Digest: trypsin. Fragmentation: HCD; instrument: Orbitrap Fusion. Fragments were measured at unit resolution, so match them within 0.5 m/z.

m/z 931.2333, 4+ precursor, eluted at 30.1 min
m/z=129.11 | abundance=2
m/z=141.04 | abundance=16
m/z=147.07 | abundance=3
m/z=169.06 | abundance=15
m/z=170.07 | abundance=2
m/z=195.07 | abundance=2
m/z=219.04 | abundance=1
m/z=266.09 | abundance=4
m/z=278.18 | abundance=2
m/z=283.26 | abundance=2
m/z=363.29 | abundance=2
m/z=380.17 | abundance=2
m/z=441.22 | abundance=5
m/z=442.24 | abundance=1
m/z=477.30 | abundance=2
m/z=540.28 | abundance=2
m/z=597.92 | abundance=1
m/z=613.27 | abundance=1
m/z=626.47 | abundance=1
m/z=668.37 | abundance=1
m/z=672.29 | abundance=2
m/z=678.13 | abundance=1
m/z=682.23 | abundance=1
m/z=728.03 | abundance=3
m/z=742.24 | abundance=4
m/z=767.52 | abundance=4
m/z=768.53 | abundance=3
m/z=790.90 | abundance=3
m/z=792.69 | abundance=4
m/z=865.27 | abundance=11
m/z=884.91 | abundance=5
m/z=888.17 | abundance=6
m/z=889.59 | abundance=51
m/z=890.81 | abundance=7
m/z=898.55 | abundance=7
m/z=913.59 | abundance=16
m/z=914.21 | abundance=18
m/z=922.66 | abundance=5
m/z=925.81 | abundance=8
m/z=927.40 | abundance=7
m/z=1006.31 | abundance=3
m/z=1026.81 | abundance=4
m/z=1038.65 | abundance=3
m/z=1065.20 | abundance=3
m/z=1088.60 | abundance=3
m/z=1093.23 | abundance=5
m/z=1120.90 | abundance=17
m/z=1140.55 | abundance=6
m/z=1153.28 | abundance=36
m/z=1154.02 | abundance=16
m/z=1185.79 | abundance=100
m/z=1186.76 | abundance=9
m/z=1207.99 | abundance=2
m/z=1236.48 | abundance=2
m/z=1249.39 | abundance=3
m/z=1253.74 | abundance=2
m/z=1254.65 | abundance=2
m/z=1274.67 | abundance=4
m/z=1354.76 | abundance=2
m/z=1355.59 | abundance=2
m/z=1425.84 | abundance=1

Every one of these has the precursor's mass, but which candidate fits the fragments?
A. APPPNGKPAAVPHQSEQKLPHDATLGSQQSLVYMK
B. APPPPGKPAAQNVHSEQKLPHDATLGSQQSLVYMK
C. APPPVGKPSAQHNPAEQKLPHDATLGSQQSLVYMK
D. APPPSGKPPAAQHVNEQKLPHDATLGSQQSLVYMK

Candidate B. How many b and y ions does each candidate match? 20 for A, 25 for B, 19 for C and 20 for D.

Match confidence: 0.99
What each peak is:
a2 141.04
y1 147.07
b2 169.06
b3 266.09
y2 278.18
y3 441.22
y4 540.28
y16 2+ 888.17
y28 3+ 1026.81
y31 3+ 1120.90
y10 1140.55
y32 3+ 1153.28
y22 2+ 1249.39